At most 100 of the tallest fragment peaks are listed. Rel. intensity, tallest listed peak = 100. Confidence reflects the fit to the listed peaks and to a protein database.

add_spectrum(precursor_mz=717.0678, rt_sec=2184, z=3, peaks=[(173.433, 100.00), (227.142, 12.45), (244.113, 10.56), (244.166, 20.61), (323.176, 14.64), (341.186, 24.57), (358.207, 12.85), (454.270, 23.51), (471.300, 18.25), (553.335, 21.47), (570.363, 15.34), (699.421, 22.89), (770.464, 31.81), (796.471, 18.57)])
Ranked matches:
1. [+26.0157]-ISNIVKDLVNEQAEVLNPK (prob. 0.90)
Modified residues: an acetaldehyde adduct on the N-terminus | Error: +1.2 ppm | Intensity explained: 59% | Backbone bonds with an ion: 10 of 18 | Source protein: Probable cytosol aminopeptidase (pepA, Q8RHT8) | Location: 160-178 | Species: Fusobacterium nucleatum | Observed mass: 2148.182 Da
Interpreted peaks: 341.186 is b3; 454.270 is b4; 699.421 is y6; 553.335 is b5; 244.166 is y2; 796.471 is b7; 471.300 is y4; 570.363 is y5; 323.176 is b3-H2O; 358.207 is y3; 227.142 is b2

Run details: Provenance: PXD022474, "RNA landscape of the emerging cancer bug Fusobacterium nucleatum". The sample was sourced from Fusobacterium nucleatum subsp. nucleatum ATCC 23726. The study maps the RNA landscape of Fusobacterium nucleatum and tests the regulatory sRNA FoxI by proteomics. Total protein or outer membrane fractions were analysed from bacteria carrying an empty vector, a FoxI overexpression plasmid, or a plasmid expressing the mutant FoxI-3C, with a gel region of interest analysed. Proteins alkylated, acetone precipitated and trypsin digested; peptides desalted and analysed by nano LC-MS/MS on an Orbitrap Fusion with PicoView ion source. Recorded for this sample: strain: ATCC 23726. The digestion used trypsin. The mass spectrometer used was Orbitrap Fusion, with HCD as the fragmentation method.